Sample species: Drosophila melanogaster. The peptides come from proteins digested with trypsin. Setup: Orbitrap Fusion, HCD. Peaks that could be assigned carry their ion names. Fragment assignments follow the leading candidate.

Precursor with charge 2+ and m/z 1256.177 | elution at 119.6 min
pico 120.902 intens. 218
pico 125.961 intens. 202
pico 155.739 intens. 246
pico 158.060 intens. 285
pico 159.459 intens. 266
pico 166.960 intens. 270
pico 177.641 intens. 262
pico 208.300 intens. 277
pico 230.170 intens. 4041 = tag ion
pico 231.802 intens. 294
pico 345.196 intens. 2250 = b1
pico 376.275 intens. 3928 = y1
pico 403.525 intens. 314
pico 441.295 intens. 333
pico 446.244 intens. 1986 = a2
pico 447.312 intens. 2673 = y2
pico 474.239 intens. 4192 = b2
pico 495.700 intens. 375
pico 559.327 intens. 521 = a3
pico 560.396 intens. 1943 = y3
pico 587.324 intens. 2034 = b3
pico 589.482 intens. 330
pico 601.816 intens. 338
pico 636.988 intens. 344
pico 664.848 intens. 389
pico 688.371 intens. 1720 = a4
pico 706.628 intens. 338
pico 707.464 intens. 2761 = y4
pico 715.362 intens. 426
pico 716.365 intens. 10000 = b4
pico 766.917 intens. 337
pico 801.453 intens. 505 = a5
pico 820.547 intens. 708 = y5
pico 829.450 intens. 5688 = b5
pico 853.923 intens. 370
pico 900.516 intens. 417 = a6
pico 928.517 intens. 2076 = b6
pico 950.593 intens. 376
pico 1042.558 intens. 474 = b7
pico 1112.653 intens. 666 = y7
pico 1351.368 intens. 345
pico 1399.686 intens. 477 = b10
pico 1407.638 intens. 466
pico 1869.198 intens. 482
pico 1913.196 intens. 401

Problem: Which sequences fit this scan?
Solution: [TMT6plex]-DEIEIVNQNDYEIFLAK[TMT6plex] (99%)

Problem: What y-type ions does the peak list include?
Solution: y1, y2, y3, y4, y5 and y7.

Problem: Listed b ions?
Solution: b1, b2, b3, b4, b5, b6, b7 and b10.